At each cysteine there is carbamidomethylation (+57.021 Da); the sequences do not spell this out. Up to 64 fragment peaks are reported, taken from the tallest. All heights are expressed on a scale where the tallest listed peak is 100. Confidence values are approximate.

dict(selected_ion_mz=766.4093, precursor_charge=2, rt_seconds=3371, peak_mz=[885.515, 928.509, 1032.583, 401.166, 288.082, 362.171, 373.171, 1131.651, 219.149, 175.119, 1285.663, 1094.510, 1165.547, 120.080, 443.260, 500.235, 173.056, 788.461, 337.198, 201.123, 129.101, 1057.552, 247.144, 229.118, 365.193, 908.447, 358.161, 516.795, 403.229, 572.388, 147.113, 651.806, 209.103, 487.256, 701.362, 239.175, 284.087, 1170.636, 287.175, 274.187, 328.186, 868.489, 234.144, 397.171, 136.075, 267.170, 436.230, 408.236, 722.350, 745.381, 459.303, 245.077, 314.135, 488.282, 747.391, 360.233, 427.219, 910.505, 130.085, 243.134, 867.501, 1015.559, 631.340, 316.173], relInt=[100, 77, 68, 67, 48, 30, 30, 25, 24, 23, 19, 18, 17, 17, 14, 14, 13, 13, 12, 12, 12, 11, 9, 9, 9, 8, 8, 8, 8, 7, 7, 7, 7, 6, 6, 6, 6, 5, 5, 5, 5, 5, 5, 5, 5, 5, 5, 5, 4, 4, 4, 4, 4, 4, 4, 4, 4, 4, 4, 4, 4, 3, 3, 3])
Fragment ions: 175.119 (y1), 360.233 (y3), 459.303 (y4), 572.388 (y5), 788.461 (y7), 885.515 (y8), 443.260 (y8 2+), 1032.583 (y9), 516.795 (y9 2+), 1131.651 (y10), 173.056 (b1), 288.082 (b2), 401.166 (b3), 500.235 (b4), 867.501 (y8-H2O), 868.489 (y8-NH3), 1015.559 (y9-NH3), 373.171 (a3), 201.123 (internal DL-CO), 219.149 (internal VF-CO), 229.118 (internal DL), 243.134 (internal EI), 247.144 (internal VF), 314.135 (internal PSE), 328.186 (internal DLV), 427.219 (internal PSEI), 120.080 (Imm-F)
Interpretation: (+43.01)-EDLVFPSEIVGKR (99%)
Error: -0.1 ppm
Backbone bonds with an ion: 10 of 12
Source protein: Small ribosomal subunit protein eS7 (RPS7, P62081)
Organism: Homo sapiens
Precursor neutral mass: 1530.804 Da
Order taken from the database: S7-E8, G11-K12

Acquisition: Species of origin: Homo sapiens. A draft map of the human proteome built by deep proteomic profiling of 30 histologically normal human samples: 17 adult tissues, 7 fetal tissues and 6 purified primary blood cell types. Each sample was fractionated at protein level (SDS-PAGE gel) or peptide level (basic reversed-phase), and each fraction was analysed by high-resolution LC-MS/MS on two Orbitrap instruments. Sample details: clinical group: histologically normal; time: fetal; material: liver; extract: basic reversed-phase peptide fractionation; method: basic reversed-phase fractionation, LTQ Orbitrap Elite; fraction: 14. Fragmentation was carried out by HCD.